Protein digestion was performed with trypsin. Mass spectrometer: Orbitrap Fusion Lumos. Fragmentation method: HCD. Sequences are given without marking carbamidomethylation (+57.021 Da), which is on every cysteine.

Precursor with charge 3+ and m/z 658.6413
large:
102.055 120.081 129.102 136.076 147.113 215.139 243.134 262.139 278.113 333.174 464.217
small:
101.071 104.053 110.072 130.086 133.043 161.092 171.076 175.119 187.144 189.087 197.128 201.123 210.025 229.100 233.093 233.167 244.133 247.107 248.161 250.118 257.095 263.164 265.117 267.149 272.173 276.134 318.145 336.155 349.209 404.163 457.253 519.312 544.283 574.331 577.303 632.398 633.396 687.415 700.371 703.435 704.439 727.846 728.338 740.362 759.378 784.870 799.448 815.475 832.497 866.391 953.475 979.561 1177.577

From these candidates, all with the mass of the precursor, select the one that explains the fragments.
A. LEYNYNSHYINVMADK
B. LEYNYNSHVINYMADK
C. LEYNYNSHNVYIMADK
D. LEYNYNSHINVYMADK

(C)

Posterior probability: 0.99
Ions assigned:
ion	m/z
a2	215.139
imm. Y	136.076
b2	243.134
y1	147.113
y1-H2O	129.102
y3	333.174
y2	262.139
y4	464.217
imm. E	102.055
int. YN	278.113
y1-NH3	130.086
imm. H	110.072
y6	740.362
int. YN-CO	250.118
imm. M	104.053
y14^2	866.391
y5	577.303
y8	953.475
y2-H2O	244.133
y13^2	784.870
y12^2	727.846
y10	1177.577